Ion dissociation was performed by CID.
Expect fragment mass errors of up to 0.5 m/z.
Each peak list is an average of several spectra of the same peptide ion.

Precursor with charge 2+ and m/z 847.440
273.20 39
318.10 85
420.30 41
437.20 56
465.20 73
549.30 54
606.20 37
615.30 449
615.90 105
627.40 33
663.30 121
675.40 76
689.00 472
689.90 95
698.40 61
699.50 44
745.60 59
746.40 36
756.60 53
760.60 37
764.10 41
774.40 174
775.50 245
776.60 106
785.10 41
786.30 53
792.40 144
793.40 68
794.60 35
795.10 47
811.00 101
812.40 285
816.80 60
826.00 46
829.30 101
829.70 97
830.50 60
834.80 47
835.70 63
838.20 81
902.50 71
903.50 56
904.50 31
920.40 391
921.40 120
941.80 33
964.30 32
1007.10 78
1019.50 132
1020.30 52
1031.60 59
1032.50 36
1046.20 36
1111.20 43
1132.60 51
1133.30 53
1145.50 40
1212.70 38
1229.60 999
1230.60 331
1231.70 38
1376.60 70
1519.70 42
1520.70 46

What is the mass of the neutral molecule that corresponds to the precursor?
Take the m/z, subtract 1.00728, multiply what remains by 2, and you get 1692.865 Da.

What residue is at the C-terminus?
Arginine, symbol R.

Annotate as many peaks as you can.
y4	549.30
y5	663.30
y6	792.40
y7	920.40
y8	1019.50
y9	1132.60
y10	1229.60
y10++	615.30
y11	1376.60
y11++	689.00
y12++	745.60
b3	318.10
b4	465.20
b6	675.40
b7	774.40
b8	902.50
b9	1031.60
b10	1145.50
b13	1519.70
a4	437.20
p-H2O++	838.20
y6 iso1	793.40
y7 iso1	921.40
b9 iso1	1032.50
y10 iso1	1230.60
b13 iso1	1520.70

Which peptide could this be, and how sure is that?
GFLFPLVQENC(cam)TLR - confident

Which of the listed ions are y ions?
y4, y5, y6, y7, y8, y9, y10, y11 and y12.

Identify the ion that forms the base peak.
It is y10 at m/z 1229.60: the last 10 residues (PLVQENCTLR), charge 1+.

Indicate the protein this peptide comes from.
Uncharacterized protein C13G1.09 (SPBC13G1.09, O60071), residues 302 to 315.

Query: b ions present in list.
b3, b4, b6, b7, b8, b9, b10 and b13.